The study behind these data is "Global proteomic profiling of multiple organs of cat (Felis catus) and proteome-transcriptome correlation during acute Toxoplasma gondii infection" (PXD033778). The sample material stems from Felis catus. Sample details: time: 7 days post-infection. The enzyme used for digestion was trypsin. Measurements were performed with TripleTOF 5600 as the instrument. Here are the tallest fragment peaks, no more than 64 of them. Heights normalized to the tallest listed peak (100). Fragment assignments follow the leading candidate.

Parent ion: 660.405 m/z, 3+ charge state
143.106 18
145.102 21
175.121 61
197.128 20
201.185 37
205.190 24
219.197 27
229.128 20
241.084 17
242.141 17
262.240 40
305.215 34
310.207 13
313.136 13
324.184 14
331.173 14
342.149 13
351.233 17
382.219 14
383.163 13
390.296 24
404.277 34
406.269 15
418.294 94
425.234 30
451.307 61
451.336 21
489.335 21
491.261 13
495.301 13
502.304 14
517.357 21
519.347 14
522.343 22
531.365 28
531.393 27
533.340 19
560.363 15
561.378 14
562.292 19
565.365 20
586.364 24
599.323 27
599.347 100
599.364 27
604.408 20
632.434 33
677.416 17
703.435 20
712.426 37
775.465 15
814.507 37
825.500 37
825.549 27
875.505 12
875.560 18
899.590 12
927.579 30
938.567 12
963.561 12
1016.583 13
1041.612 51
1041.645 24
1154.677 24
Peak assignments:
ion	m/z
y1	175.121
a1	390.296
b1	418.294
internal PVLD	425.234
y4	502.304
y5	599.347
a3	632.434
y6	712.426
b5	814.507
b6	927.579
b7	1041.612
Match: (itraq8)-ILEPGLNILIPVLDR 99%
Monoisotopic mass: 1978.2134 Da
Share of listed intensity explained: 32%
Backbone bonds with an ion: 8 of 14
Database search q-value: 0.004
Source protein: Band 7 domain-containing protein (STOML2, A0ABI7WVI0)
Protein's organism: Felis catus